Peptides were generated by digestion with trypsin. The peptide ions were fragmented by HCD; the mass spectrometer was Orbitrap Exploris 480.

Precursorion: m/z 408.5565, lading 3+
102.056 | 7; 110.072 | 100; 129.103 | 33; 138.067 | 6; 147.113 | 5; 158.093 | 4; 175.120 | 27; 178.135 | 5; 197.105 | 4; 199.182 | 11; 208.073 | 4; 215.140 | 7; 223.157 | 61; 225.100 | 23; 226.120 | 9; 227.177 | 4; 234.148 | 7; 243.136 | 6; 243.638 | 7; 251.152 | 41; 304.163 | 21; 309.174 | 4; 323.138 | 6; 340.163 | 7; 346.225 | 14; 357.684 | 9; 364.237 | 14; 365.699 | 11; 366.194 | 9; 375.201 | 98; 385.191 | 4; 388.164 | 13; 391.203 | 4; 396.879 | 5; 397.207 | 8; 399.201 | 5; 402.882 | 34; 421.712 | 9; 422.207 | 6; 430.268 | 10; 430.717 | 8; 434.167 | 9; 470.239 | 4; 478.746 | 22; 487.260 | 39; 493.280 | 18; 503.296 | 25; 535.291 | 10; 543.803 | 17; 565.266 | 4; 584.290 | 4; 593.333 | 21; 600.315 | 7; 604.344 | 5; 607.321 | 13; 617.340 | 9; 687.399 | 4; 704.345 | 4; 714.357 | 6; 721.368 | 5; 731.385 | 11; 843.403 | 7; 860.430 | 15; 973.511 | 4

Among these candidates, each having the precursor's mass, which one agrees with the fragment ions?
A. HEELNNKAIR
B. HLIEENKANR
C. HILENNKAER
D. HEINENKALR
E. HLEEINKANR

The answer is C.

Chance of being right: 99%
Peak identities: 102.056 immonium E; 110.072 immonium H; 158.093 y1-NH3; 175.120 y1; 199.182 int. IL-CO; 215.140 int. LE-CO; 223.157 a2; 227.177 int. IL; 243.136 int. LE; 243.638 y4-NH3 2+; 251.152 b2; 304.163 y2; 309.174 y5 2+; 346.225 b3-H2O; 357.684 y6-NH3 2+; 364.237 b3; 366.194 y6 2+; 375.201 y3; 402.882 precursor-NH3 3+; 421.712 y7-H2O 2+; 422.207 y7-NH3 2+; 430.717 y7 2+; 478.746 y8-NH3 2+; 487.260 y8 2+; 493.280 b4; 503.296 y4; 535.291 y9-NH3 2+; 543.803 y9 2+; 600.315 y5-NH3; 607.321 b5; 617.340 y5; 704.345 b6-NH3; 714.357 y6-NH3; 721.368 b6; 731.385 y6; 843.403 y7-NH3; 860.430 y7; 973.511 y8